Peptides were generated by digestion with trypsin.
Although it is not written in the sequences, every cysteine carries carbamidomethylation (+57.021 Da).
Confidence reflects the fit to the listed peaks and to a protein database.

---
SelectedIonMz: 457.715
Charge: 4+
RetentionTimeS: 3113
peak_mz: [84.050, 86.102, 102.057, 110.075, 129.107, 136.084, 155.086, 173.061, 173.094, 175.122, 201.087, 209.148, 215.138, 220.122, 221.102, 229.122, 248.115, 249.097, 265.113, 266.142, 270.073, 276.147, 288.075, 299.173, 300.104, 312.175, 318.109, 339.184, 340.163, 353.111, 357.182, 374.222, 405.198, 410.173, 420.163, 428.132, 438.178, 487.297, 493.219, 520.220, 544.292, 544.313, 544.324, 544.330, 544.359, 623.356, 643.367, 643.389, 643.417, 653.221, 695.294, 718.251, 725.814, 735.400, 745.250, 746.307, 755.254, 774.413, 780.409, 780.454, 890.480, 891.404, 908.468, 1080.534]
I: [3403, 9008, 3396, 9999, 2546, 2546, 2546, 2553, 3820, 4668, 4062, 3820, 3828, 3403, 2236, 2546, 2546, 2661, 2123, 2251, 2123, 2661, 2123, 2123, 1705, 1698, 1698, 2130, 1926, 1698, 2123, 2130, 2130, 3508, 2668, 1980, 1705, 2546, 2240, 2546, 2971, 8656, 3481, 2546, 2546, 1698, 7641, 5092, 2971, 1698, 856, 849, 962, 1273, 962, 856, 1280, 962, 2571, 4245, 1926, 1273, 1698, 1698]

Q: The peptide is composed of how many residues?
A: A total of 17 residues.

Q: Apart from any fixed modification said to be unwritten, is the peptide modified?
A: Affirmative: oxidation on M7.

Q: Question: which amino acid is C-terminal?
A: Arginine [R].

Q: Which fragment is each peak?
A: {"a2": 173.09, "y1": 175.12, "b2": 201.09, "y3-NH3": 357.18, "y3": 374.22, "y4": 487.30, "y5": 544.32, "y6": 643.39, "y7": 780.45, "y10": 1080.53}

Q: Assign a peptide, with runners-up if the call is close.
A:
1) AEIDGDM[Oxidation]GDQHVGLQAR: 99%

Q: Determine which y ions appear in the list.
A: y1, y3, y4, y5, y6, y7 and y10.

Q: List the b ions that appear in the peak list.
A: b2.

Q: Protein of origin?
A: Protein RecA (recA, P42445, Helicobacter pylori), residues 154 to 170.

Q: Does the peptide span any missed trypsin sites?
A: No missed sites.